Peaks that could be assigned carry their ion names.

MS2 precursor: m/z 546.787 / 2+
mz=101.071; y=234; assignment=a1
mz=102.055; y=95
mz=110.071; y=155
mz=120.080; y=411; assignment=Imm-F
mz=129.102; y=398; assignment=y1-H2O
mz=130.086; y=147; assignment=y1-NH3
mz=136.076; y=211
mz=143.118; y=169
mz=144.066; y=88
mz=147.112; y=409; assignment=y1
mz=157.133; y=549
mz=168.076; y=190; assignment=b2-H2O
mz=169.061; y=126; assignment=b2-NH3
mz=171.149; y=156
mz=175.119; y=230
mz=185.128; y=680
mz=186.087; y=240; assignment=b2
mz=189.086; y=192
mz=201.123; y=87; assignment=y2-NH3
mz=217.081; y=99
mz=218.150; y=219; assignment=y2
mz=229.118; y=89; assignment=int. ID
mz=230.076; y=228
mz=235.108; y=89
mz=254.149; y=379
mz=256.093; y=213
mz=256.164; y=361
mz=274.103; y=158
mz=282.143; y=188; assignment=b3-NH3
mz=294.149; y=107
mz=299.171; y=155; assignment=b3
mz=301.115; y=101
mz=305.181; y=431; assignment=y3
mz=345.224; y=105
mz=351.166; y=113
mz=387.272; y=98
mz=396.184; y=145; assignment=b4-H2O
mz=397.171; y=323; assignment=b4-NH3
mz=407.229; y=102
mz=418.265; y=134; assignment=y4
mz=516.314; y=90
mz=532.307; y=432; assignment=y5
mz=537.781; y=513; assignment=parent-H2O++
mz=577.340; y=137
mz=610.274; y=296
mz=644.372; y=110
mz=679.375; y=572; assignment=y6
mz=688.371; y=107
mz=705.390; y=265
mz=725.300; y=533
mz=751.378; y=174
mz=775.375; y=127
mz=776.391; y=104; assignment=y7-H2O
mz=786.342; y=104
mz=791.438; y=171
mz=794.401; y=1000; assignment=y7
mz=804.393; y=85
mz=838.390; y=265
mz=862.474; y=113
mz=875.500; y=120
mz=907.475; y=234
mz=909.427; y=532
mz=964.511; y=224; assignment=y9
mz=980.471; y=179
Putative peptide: QGIDFNLSAK (prob. 99%)
Calculated monoisotopic mass: 1091.5611 Da
Share of listed intensity explained: 45%
Bonds covered: 9 of 9
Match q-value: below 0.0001
Neutral mass: 1091.559 Da
Probably co-isolated: DTGIQAVLM[Oxidation]K (2+, m/z 546.30): 217.081 b2; 274.103 b3; 294.149 y2; 407.229 y3; 577.340 y5; 705.390 y6; 875.500 y8

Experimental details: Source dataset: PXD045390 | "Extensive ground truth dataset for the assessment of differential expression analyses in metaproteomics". Enzyme: trypsin. Mass spectrometer Orbitrap Exploris 480, fragmentation HCD.